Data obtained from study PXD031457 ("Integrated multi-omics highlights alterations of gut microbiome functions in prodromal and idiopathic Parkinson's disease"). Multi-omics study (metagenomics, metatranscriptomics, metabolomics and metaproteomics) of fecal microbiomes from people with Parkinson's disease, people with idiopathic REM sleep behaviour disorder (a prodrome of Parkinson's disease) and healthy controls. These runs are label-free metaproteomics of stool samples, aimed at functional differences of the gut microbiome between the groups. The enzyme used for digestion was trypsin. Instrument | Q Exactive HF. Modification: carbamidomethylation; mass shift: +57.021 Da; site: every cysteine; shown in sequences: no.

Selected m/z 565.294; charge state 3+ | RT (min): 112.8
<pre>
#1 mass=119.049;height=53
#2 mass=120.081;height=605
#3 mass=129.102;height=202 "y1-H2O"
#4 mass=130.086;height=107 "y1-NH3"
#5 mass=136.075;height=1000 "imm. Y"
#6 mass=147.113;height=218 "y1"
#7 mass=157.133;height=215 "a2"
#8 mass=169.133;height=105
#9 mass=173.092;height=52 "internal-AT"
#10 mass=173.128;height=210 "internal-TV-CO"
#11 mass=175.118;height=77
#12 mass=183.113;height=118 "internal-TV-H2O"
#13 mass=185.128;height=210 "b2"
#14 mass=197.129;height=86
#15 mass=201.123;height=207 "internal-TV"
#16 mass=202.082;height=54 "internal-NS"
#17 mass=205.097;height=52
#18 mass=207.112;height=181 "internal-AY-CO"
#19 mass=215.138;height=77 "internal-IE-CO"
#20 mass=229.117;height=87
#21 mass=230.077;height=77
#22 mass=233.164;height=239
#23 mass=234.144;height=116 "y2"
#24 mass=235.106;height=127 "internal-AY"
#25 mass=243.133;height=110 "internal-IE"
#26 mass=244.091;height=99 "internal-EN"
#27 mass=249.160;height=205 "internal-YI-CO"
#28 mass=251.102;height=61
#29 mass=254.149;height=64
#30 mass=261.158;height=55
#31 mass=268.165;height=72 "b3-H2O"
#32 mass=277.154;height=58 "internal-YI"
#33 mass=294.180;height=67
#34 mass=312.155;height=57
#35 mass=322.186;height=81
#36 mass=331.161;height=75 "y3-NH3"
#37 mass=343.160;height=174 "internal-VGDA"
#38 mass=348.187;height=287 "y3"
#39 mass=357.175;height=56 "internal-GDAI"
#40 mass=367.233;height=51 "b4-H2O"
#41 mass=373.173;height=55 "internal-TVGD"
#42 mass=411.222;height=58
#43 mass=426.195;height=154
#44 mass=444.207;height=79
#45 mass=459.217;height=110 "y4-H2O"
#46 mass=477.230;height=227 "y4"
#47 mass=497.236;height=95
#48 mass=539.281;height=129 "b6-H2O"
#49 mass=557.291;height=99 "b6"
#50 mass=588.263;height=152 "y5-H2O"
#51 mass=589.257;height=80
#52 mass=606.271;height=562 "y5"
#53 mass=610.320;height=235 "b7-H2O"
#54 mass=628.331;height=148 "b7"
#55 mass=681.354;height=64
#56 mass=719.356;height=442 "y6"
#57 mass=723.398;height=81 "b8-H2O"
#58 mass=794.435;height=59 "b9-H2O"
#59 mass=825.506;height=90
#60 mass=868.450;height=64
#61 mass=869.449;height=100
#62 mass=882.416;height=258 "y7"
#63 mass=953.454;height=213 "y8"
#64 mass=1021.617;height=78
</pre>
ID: IATVGDAIAYIEENSK
Estimated probability: 0.99
Modified residues: none
Chemical formula: C74H120N18O27
Calculated monoisotopic mass: 1692.8570 Da
Matched intensity: 73%
Backbone bonds with an ion: 11 of 15
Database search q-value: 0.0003
Order not fixed by the main ion series: I1-A2, T3-D6